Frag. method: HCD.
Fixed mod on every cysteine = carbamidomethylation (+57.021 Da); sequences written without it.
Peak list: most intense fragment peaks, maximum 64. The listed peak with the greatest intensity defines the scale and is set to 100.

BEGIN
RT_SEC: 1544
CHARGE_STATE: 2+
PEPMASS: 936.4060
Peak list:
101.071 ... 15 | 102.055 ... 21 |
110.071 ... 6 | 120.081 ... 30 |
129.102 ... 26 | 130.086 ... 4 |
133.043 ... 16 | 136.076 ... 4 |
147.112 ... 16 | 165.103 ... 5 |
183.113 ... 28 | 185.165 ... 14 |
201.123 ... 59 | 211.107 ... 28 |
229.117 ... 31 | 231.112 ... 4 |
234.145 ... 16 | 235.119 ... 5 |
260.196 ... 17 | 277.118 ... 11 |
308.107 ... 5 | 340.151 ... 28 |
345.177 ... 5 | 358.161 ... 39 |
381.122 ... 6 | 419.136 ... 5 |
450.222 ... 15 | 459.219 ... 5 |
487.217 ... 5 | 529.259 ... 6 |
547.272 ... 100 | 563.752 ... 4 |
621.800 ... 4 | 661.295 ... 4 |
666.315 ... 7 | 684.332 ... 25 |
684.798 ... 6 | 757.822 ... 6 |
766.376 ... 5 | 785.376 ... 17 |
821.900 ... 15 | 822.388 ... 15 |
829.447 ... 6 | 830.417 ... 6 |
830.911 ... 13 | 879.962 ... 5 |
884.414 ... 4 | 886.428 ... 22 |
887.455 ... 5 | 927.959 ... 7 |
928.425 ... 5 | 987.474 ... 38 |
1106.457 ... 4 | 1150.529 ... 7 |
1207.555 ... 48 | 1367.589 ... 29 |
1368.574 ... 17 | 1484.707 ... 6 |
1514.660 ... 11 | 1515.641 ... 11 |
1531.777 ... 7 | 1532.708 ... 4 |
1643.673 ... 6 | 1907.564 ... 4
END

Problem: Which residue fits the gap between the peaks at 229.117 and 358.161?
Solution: A difference of 129.044 is observed; it matches glutamate (E), residue mass 129.043.

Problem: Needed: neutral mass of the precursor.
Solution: Using (m/z − 1.00728) × 2, the mass is 1870.797 Da.

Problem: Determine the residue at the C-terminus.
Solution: It is lysine (K).

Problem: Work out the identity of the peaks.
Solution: {"147.11": "y1 +K", "234.15": "y2 +S", "450.22": "y4 +SE", "547.27": "y5 +P", "684.33": "y6 +H", "785.38": "y7 +T", "886.43": "y8 +T", "987.47": "y9 +T", "1150.53": "y10 +Y", "1207.56": "y11 +G", "1367.59": "y12 +C", "1514.66": "y13 +F", "757.82": "y13 2+", "229.12": "b2 +EV", "358.16": "b3 +E", "129.10": "y1-H2O", "130.09": "y1-NH3", "345.18": "y3-H2O", "529.26": "y5-H2O", "666.32": "y6-H2O", "211.11": "b2-H2O", "340.15": "b3-H2O", "487.22": "b4-H2O", "102.06": "a1", "201.12": "a2", "235.12": "int(HP)", "277.12": "int(EF)", "308.11": "int(FC)", "381.12": "int(CGY)", "110.07": "H immonium", "120.08": "F immonium", "133.04": "C(cam) immonium", "136.08": "Y immonium"}

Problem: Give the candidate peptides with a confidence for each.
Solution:
1. EVEFCGYTTTHPSESK 0.99

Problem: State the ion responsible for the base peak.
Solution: At m/z 547.272: y5, corresponding to the last 5 residues (PSESK), charge 1+.